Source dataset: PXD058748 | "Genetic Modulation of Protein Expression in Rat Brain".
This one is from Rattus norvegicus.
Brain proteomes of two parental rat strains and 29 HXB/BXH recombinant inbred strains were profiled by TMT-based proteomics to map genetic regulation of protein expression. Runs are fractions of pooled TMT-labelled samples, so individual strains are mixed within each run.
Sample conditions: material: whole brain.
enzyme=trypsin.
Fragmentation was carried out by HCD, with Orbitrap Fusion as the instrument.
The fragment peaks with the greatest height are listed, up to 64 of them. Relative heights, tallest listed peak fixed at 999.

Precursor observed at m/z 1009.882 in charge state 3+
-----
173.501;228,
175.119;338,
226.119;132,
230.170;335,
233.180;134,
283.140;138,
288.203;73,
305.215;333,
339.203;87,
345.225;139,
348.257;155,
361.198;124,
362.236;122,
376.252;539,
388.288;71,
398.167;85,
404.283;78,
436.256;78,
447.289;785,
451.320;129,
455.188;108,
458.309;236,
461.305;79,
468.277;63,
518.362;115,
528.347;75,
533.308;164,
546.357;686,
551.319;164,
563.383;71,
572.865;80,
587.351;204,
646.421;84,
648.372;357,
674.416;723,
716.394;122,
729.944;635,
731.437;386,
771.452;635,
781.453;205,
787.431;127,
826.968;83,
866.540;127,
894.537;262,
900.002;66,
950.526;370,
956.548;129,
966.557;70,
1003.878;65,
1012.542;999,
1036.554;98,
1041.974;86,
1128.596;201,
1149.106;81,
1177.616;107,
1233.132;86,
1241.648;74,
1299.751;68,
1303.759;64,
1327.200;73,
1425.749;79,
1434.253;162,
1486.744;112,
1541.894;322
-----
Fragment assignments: 175.119 -> y1; 288.203 -> y2; 345.225 -> y3; 458.309 -> y4; 587.351 -> y5; 716.394 -> y6; 787.431 -> y7; 1012.542 -> y9; 1541.894 -> y11; 771.452 -> y11^2; 900.002 -> y13^2; 950.526 -> y14^2; 1036.554 -> y16^2; 1149.106 -> y18^2; 1177.616 -> y19^2; 1241.648 -> y20^2; 376.252 -> b1; 447.289 -> b2; 546.357 -> b3; 674.416 -> b4; 731.437 -> b5; 956.548 -> b7; 1128.596 -> b9; 1486.744 -> b12; 826.968 -> y12-H2O^2; 1233.132 -> y20-NH3^2; 528.347 -> b3-H2O; 348.257 -> a1; 518.362 -> a3; 646.421 -> a4; 1003.878 -> prec-H2O^3; 226.119 -> PQ internal; 283.140 -> QGP internal; 398.167 -> PQGD internal; 305.215 -> whole tag
Interpretation: (tmtpro)-AAVQGPQGDTQEPK(tmtpro)PQAEELGLR, confident, 99%
Monoisotopic mass: 3026.6282 Da
Species: Rattus norvegicus
Observed mass: 3026.624 Da
Residues the ladder does not order: P6-Q7, G8-D9, Q11-E12, P13-K14, P15-Q16